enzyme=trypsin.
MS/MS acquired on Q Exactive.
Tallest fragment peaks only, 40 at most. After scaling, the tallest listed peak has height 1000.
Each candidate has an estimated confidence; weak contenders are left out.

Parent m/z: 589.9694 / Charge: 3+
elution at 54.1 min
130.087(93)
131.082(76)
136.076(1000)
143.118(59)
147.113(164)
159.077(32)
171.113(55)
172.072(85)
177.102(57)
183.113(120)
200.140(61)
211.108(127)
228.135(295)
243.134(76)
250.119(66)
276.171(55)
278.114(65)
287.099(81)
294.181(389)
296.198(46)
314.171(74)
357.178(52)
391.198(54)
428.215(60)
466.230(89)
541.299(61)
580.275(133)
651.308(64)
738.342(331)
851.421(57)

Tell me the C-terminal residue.
That is lysine (K).

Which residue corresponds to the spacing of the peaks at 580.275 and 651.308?
With a residue mass of 71.037, alanine (A) matches the gap of 71.033.

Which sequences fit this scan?
LNLEAVNYLSANGDFK
Assignment confidence: secure

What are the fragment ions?
y1-NH3	130.09
SA-CO internal	131.08
immonium Y	136.08
AV-CO internal	143.12
y1	147.11
SA internal	159.08
AV internal	171.11
NG internal	172.07
a2	200.14
b2-NH3	211.11
b2	228.14
LE internal	243.13
NY-CO internal	250.12
y2-H2O	276.17
NY internal	278.11
NGD internal	287.10
y2	294.18
LEA internal	314.17
NLE internal	357.18
y3-H2O	391.20
NLEA internal	428.22
y4	466.23
b5	541.30
y5	580.28
y6	651.31
y7	738.34
y8	851.42

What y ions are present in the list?
y1, y2, y4, y5, y6, y7 and y8.